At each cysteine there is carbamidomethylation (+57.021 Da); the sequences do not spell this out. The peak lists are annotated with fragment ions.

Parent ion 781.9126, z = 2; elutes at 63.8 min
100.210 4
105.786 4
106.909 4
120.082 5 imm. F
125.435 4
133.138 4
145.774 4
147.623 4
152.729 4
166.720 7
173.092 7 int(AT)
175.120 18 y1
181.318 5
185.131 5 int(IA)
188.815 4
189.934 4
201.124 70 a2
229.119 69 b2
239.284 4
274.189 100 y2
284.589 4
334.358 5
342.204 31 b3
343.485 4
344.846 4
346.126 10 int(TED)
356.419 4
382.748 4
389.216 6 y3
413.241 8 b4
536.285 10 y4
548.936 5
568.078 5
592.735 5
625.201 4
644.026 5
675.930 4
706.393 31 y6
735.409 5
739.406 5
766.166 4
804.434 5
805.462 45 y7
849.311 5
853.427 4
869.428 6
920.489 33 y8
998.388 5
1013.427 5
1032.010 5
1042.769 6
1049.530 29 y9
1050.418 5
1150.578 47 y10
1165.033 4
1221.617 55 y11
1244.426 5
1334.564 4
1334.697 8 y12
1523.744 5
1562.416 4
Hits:
- DIIATEDVGIFDVR | confident
Modified residues: none
Molecular formula: C69H111N17O24
Calculated mass: 1561.7988 Da
Precursor mass error: +7.6 ppm
From protein: Ras GTPase-activating-like protein IQGAP2 (IQGAP2, Q13576)
Organism: Homo sapiens
Neutral mass: 1561.811 Da
Residues whose order the peaks leave open: D1-I2, G9-I10

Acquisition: The sample material stems from Homo sapiens. Conditions of this sample: clinical group: histologically normal; time: adult; material: liver; extract: basic reversed-phase peptide fractionation; method: basic reversed-phase fractionation, LTQ Orbitrap Velos; fraction: 04. Which fragmentation method? HCD.